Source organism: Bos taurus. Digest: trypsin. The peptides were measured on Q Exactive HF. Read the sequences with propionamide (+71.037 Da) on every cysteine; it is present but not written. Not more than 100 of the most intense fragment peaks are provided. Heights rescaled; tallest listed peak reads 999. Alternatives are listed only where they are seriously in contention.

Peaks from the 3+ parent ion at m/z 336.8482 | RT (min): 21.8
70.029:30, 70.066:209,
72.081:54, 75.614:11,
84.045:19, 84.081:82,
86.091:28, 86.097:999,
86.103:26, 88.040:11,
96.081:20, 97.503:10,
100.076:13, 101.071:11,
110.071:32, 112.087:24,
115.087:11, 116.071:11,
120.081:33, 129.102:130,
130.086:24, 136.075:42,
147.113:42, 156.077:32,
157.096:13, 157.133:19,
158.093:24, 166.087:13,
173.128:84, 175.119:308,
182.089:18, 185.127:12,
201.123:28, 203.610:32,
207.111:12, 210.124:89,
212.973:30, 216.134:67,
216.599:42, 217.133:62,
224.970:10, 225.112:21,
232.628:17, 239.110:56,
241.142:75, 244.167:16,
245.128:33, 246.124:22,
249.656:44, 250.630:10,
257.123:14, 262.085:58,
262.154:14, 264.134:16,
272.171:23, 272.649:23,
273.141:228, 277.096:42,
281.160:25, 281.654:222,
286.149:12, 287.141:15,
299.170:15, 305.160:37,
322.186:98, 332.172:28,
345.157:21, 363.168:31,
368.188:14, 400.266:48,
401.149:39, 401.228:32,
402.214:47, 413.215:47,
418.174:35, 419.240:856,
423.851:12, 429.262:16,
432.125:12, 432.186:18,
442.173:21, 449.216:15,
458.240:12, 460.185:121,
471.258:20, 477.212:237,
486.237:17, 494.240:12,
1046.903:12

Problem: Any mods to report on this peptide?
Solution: Yes, this peptide has oxidation on M3.

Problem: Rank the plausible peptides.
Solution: SKM(ox)NIPFR 99%

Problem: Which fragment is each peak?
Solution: 70.066 P immonium; 84.081 K-NH3 immonium; 86.097 L/I immonium; 112.087 R-NH3 immonium; 120.081 F immonium; 158.093 y1-NH3; 175.119 y1; 182.089 b3^2+; 210.124 y3^2+; 216.134 b2; 217.133 internal PF-CO; 239.110 b4^2+; 245.128 internal PF; 262.085 internal M(ox)N; 287.141 b5-NH3^2+; 299.170 b3-CH4SO; 305.160 y2-NH3; 322.186 y2; 345.157 b3-H2O; 363.168 b3; 401.228 y3-H2O; 402.214 y3-NH3; 413.215 b4-CH4SO; 419.240 y3; 449.216 a4; 460.185 b4-NH3; 477.212 b4

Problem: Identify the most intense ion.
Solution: You are looking at L/I immonium at m/z 86.097, which corresponds to the immonium ion of leucine or isoleucine.

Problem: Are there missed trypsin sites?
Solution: 1; cleavage was missed after K2.